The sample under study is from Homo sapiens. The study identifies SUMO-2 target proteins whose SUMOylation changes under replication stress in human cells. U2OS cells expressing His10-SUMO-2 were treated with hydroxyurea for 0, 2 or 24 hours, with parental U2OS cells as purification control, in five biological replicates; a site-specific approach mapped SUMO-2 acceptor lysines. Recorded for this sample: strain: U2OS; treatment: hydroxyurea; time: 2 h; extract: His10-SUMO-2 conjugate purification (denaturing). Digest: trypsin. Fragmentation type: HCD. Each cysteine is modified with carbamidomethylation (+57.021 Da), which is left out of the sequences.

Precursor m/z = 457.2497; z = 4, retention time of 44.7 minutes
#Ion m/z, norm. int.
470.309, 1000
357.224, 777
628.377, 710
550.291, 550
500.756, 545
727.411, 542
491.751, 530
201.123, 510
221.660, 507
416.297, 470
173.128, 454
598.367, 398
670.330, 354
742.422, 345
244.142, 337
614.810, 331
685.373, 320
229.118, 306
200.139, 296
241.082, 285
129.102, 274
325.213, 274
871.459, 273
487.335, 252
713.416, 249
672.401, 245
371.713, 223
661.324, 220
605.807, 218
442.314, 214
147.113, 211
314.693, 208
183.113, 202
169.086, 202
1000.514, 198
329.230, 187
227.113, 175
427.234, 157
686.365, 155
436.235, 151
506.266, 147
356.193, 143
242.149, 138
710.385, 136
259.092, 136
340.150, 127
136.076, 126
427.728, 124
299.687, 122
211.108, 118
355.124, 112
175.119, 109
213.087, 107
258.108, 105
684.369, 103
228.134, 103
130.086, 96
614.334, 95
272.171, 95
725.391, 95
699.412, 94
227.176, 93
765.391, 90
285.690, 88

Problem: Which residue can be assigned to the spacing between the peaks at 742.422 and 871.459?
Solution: That is a gap of 129.037, so it matches glutamate (E) (residue mass 129.043).

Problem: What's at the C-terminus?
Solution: Lysine, written K.

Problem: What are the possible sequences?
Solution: SRIIQEVEENPDLRK
Estimated confidence: 99%
Other contenders: none

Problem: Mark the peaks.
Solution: 129.102 = y1-H2O, 130.086 = y1-NH3, 147.113 = y1, 200.139 = y3-NH3²⁺, 201.123 = internal-EV-CO, 211.108 = internal-EV-H2O, 213.087 = internal-PD, 227.113 = b2-NH3, 227.176 = internal-II, 229.118 = internal-EV, 241.082 = internal-EE-H2O, 242.149 = internal-IQ, 244.142 = b2, 258.108 = internal-QE, 259.092 = internal-EE, 299.687 = b5²⁺, 314.693 = y5²⁺, 329.230 = a3, 357.224 = b3, 371.713 = y6²⁺, 416.297 = y3, 427.234 = y7-H2O²⁺, 436.235 = y7²⁺, 442.314 = a4, 470.309 = b4, 491.751 = y8-H2O²⁺, 500.756 = y8²⁺, 550.291 = y9²⁺, 598.367 = b5, 605.807 = y10-H2O²⁺, 614.810 = y10²⁺, 628.377 = y5, 670.330 = y11-NH3²⁺, 699.412 = a6, 710.385 = b6-NH3, 725.391 = y6-NH3, 727.411 = b6, 742.422 = y6, 871.459 = y7, 1000.514 = y8

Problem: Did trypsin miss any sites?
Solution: The enzyme failed to cut after R2 and R14, giving a count of 2.

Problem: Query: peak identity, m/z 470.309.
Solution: The ion b4 accounts for m/z 470.309: the first 4 residues (SRII), charge 1+.